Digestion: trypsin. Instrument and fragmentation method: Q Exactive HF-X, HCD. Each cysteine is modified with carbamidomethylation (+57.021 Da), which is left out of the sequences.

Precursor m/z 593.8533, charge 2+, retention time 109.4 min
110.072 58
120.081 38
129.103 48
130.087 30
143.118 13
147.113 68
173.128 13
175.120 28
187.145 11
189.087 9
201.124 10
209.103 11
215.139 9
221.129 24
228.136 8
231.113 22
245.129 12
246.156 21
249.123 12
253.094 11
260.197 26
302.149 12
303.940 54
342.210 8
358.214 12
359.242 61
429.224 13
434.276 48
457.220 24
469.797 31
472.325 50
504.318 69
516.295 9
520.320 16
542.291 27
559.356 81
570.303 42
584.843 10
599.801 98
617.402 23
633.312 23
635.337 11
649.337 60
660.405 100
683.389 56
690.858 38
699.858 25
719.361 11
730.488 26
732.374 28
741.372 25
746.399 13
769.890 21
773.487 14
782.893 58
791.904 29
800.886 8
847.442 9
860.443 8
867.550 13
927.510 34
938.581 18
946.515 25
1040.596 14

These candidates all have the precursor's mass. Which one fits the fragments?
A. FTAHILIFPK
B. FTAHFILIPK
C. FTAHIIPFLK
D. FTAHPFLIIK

Option C, FTAHIIPFLK.

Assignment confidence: confident
Explained peaks: 110.072 = imm(H) | 120.081 = imm(F) | 129.103 = y1-H2O | 130.087 = y1-NH3 | 147.113 = y1 | 221.129 = a2 | 231.113 = b2-H2O | 249.123 = b2 | 260.197 = y2 | 302.149 = b3-H2O | 358.214 = int IPF | 429.224 = a4 | 434.276 = y7²⁺ | 457.220 = b4 | 469.797 = y8²⁺ | 504.318 = y4 | 520.320 = y9²⁺ | 570.303 = b5 | 584.843 = parent-H2O²⁺ | 617.402 = y5 | 683.389 = b6 | 730.488 = y6 | 867.550 = y7 | 927.510 = b8 | 938.581 = y8 | 1040.596 = b9